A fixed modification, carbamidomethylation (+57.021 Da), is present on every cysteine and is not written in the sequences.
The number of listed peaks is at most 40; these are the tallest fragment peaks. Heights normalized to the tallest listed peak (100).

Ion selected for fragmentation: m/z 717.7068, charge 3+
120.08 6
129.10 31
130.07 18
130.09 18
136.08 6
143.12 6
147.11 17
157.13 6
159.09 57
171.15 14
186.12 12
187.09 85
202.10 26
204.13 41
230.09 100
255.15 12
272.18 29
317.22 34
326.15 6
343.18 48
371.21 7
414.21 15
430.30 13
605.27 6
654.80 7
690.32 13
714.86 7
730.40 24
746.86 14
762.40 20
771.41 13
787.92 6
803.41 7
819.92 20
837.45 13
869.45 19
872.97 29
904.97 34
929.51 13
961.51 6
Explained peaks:
147.11: y1 +K
204.13: y2 +G
317.22: y3 +L
430.30: y4 +L
762.40: y13++
819.92: y14++ +D
869.45: y15++ +V
904.97: y16++ +A
961.51: y17++ +L
230.09: b1 +[+43.0058]-W
343.18: b2 +L
414.21: b3 +A
129.10: y1-H2O
130.09: y1-NH3
186.12: y2-H2O
730.40: y13-CH4SO++
787.92: y14-CH4SO++
837.45: y15-CH4SO++
872.97: y16-CH4SO++
929.51: y17-CH4SO++
202.10: a1
159.09: imm W
Peptide: [+43.0058]-WLAVDHENVRPDM[+15.9949]VLLGK (85%)
Modifications: carbamylation on the N-terminus and oxidation on M13
Calculated monoisotopic mass: 2150.0943 Da
Explained intensity: 69%
Source protein: Ornithine aminotransferase, mitochondrial (Oat, P29758)
Protein positions: 275-292
Precursor neutral mass: 2150.099 Da
Stretches of unproven order: H6-V14

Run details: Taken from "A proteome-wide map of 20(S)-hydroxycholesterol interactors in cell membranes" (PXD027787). The sample derives from Mus musculus. Experimental condition: strain: NIH3T3; material: cell lysate; extract: biotinylated 20(S)-hydroxycholesterol probe pulldown. Digestion was done with trypsin. Ion dissociation was performed by HCD.